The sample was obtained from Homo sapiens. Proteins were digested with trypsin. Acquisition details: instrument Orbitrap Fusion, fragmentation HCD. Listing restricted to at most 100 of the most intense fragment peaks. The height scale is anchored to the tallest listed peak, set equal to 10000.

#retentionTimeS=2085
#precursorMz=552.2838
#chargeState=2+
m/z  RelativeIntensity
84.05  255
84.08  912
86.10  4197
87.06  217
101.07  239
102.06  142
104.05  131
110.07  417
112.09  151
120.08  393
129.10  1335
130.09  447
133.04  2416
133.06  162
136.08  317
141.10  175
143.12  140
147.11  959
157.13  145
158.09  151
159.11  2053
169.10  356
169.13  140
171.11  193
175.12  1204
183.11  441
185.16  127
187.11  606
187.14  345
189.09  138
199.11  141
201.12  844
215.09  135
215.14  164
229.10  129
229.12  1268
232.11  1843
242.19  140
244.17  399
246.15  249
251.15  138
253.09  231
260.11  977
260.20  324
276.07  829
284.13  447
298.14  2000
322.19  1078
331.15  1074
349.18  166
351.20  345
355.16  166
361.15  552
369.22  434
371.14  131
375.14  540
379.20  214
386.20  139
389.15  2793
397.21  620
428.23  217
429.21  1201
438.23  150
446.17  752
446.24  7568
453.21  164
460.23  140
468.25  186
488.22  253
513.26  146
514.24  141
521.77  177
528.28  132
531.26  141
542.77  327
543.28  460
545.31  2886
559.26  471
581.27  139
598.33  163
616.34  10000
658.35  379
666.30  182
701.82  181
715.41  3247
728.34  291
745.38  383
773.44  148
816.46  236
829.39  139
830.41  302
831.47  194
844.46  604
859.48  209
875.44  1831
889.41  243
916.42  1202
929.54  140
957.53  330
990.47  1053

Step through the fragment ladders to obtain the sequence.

From precursor m/z 552.2838 and charge 2+, the neutral mass comes to 1102.553 Da.

y series, C-terminal residue first, counted from water plus a proton (19.018):
y1 175.12: +156.10 = R
y3 349.18: +174.06 = maybe S + S
y4 446.24: +97.06 = P
y5 545.31: +99.07 = V
y6 616.34: +71.03 = A
y7 715.41: +99.07 = V
y8 875.44: +160.03 = C(+57.02)
y9 990.47: +115.03 = D
Going from the last y ion to the whole peptide (MH+): 113.09 = L/I

b fragments, read from the N-terminus, starting with one proton (1.007):
b2 229.12: +228.11 = a gap that may be D + L/I, or E + V, or M + P (this step gives no order)
b3 389.15: +160.03 = C(+57.02)
b4 488.22: +99.07 = V
b5 559.26: +71.04 = A

These steps get as far as LDC(+57.02)VAVP{174.06}R, leaving the gaps open. L = Leu or Ile.

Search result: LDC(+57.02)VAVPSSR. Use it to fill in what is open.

- SS: calculated 174.064, observed 174.06
Its calculated mass is 1102.544 Da, and the precursor gives 1102.553.

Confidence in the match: near certain
Explained peaks: 175.12 is y(1) +R | 349.18 is y(3) +SS | 446.24 is y(4) +P | 545.31 is y(5) +V | 616.34 is y(6) +A | 715.41 is y(7) +V | 875.44 is y(8) +C(+57.02) | 438.23 is y(8)++ | 990.47 is y(9) +D | 229.12 is b(2) +LD | 389.15 is b(3) +C(+57.02) | 488.22 is b(4) +V | 559.26 is b(5) +A | 158.09 is y(1)-NH3 | 428.23 is y(4)-H2O | 429.21 is y(4)-NH3 | 528.28 is y(5)-NH3 | 598.33 is y(6)-H2O | 371.14 is b(3)-H2O | 201.12 is a(2) | 361.15 is a(3) | 460.23 is a(4) | 543.28 is precursor-H2O++ | 143.12 is int. VA-CO | 171.11 is int. VA | 232.11 is int. C(+57.02)V-CO | 260.11 is int. C(+57.02)V | 276.07 is int. DC(+57.02) | 331.15 is int. C(+57.02)VA | 375.14 is int. DC(+57.02)V | 446.17 is int. DC(+57.02)VA | 86.10 is L/I immonium | 112.09 is R-NH3 immonium | 133.04 is C(cam) immonium